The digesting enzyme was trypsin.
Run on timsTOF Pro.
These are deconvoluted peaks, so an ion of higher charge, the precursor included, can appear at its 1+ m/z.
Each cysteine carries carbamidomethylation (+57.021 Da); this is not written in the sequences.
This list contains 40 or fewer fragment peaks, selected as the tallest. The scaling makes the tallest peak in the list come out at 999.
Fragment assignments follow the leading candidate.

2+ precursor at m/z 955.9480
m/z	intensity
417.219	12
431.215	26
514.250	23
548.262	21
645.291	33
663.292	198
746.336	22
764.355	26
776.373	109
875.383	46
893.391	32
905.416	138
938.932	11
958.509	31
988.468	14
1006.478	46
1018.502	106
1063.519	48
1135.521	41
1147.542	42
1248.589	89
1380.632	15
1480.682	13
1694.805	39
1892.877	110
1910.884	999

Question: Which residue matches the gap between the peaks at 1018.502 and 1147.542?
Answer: The gap equals 129.040 and corresponds to glutamate (E), which has a residue mass of 129.043.

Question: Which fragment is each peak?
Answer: 417.219 [y3]; 431.215 [b3]; 514.250 [b4-H2O]; 548.262 [y4]; 645.291 [b5-H2O]; 746.336 [b6-H2O]; 764.355 [b6]; 776.373 [y6]; 875.383 [b7-H2O]; 893.391 [b7]; 905.416 [y7]; 988.468 [b8-H2O]; 1006.478 [b8]; 1018.502 [y8]; 1135.521 [b9]; 1147.542 [y9]; 1248.589 [b10]; 1480.682 [y12]; 1694.805 [y13]; 1910.884 [p]

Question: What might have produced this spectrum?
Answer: TDK(+86.04)TMTELEIDMNQR 90%

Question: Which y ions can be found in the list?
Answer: y3, y4, y6, y7, y8, y9, y12 and y13.

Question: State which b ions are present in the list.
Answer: b3, b6, b7, b8, b9 and b10.

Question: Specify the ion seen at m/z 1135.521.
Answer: The ion b9 gives the peak at m/z 1135.521; it corresponds to the first 9 residues (TDKTMTELE), charge 1+.

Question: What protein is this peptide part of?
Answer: Ubiquitin carboxyl-terminal hydrolase 5 (Usp5, P56399), residues 289 to 303.